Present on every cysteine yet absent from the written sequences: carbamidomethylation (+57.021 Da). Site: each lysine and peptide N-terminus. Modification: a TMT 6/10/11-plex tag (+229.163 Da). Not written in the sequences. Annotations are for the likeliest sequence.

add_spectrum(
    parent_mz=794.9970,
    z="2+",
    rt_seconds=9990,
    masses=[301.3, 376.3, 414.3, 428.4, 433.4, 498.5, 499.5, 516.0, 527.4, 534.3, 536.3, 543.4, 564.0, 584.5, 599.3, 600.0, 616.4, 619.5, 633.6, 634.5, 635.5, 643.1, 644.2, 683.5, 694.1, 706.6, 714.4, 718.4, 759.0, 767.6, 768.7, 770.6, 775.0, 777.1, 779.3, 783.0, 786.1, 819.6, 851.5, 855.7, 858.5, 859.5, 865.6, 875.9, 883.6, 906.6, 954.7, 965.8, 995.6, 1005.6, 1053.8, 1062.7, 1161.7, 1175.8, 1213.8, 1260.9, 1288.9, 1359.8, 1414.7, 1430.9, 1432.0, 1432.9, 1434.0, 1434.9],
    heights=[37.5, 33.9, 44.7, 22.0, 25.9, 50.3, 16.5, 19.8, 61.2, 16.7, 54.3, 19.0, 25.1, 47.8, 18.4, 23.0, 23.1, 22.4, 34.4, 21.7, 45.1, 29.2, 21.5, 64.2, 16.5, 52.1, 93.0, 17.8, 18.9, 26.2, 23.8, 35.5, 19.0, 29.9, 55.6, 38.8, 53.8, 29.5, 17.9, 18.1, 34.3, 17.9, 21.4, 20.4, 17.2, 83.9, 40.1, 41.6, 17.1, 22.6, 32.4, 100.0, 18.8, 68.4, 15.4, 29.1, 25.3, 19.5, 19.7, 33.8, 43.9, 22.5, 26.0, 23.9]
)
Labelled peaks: 301.3 a(1)+ | 376.3 y(1)+ | 428.4 b(2)+ | 433.4 y(2)+ | 527.4 b(3)+ | 619.5 y(4)+ | 786.1 parent-H2O++ | 1062.7 y(8)+ | 1161.7 y(9)+ | 1213.8 b(10)+ | 1260.9 y(10)+
Call: VVVCGLLSVGK (0.70); or something unlisted (0.30)
Observed mass: 1587.979 Da

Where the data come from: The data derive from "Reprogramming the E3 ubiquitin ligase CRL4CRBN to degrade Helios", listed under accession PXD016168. Sample source (organism): Homo sapiens. Sample details: run type: fraction series; strain: Jurkat; material: cells; health: T-cell acute lymphoblastic leukemia cell line; time: 4 hours; tmt channels: vehicle (DMSO) x3, ALV1 1 µM, ALV2 1 µM; fraction: 18. The peptides result from digestion with trypsin. MS2 spectra: CID, acquired on Orbitrap Fusion Lumos. Low-resolution MS/MS; allow 0.5 m/z on fragment masses.